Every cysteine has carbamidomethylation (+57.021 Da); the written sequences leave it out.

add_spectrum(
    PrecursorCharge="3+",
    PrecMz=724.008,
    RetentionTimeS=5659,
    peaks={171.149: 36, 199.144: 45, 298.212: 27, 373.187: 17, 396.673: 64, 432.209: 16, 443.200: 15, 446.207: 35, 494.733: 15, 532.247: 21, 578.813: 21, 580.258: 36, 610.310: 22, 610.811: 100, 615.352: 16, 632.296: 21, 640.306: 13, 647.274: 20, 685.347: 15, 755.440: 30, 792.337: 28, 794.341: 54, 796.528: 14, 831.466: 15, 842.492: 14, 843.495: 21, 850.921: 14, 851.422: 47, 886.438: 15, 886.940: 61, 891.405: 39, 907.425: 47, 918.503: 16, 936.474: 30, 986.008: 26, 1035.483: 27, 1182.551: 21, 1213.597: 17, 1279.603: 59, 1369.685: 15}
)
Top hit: [Carbamyl]-RQDHPDVPFQLFDNGGER
Confidence: probable, 85%
Also possible: nothing close
Mods: carbamylation on the N-terminus
Chemical formula: C93H136N30O31
Intensity explained: 46%
Backbone bonds with an ion: 10 of 17
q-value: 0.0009
Measured neutral mass: 2169.002 Da
Order not fixed by the main ion series: R1-D3, P5-D6, N14-R18
Ions assigned: y5 532.247; y6 647.274; y7 794.341; y8 907.425; y9 1035.483; y10 1182.551; y11 1279.603; y11(2+) 640.306; b3 443.200; b4 580.258; b6 792.337; b6(2+) 396.673; b7 891.405; b7(2+) 446.207; b8(2+) 494.733; b10(2+) 632.296; int. PFQ 373.187

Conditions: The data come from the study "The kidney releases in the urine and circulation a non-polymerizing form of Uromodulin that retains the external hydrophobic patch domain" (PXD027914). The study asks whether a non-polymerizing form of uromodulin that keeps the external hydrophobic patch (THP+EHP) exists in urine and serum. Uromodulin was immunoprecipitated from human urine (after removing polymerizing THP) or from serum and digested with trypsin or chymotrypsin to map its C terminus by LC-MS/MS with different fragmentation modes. Recorded for this sample: organism: Homo sapiens; method: Orbitrap Fusion Lumos, trypsin digest, EThcD. Protease for the digest: trypsin. Fragmentation | HCD.